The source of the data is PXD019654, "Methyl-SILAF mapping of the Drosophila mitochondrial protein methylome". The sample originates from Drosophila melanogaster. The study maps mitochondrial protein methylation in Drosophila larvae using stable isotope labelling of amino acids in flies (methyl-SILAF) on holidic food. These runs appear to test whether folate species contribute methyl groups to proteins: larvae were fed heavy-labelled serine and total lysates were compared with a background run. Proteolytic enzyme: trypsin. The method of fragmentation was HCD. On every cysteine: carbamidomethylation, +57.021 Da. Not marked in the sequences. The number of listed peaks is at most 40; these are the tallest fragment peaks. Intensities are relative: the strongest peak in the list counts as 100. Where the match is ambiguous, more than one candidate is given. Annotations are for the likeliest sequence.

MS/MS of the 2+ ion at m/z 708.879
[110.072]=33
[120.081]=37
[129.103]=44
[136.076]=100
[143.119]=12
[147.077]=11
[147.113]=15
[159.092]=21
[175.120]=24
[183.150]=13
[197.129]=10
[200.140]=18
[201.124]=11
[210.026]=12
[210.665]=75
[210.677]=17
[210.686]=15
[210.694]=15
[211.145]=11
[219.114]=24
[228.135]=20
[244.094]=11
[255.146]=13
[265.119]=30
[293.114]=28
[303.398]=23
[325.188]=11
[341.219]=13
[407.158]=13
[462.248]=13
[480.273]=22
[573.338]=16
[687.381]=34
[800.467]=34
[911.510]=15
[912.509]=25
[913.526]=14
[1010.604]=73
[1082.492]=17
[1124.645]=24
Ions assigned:
imm. Y	136.076
y1	175.120
a2	265.119
b2	293.114
int(NPL)	325.188
int(LLN)	341.219
b3	407.158
y5	573.338
y6	687.381
y7	800.467
y9	1010.604
y10	1124.645
Matches:
- YENPLLNGEVIR	99%
Formula: C63H101N17O20 | Share of listed intensity explained: 41% | Backbone bonds with an ion: 6 of 11 | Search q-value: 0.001 | Cleavage: one end was not made by the enzyme